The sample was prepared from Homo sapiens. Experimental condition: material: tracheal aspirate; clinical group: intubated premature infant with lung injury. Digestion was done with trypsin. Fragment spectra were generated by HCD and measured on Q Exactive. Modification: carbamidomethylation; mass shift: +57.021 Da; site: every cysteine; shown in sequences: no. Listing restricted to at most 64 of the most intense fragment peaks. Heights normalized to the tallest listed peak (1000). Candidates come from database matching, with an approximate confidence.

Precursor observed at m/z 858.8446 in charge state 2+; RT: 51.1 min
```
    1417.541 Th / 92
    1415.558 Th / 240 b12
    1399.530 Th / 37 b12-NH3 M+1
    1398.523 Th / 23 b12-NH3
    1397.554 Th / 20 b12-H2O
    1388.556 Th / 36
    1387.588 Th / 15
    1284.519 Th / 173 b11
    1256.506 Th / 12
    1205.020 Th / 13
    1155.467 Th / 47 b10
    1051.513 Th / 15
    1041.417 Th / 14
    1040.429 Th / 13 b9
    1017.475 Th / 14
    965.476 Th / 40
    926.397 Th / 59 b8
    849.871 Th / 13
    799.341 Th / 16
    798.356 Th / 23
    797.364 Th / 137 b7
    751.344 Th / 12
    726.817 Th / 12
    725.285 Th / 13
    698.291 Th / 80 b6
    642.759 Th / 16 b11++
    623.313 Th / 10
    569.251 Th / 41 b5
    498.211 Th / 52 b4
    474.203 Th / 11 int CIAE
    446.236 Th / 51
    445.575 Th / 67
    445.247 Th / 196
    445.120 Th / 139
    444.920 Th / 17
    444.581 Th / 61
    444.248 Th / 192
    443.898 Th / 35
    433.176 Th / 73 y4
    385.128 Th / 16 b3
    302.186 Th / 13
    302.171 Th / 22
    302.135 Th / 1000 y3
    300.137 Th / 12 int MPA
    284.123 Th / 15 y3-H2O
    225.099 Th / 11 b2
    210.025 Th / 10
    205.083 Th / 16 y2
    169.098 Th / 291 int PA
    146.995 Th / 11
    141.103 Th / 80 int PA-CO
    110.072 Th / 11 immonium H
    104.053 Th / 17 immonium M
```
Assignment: SHCIAEVENDEMPAD
How sure: near certain, 99%
Also possible: none
Calculated mass: 1715.6767 Da
Error: -1.2 ppm
Share of listed intensity explained: 68%
Source protein: Albumin (ALB, P02768)
Species: Homo sapiens
Neutral mass: 1715.675 Da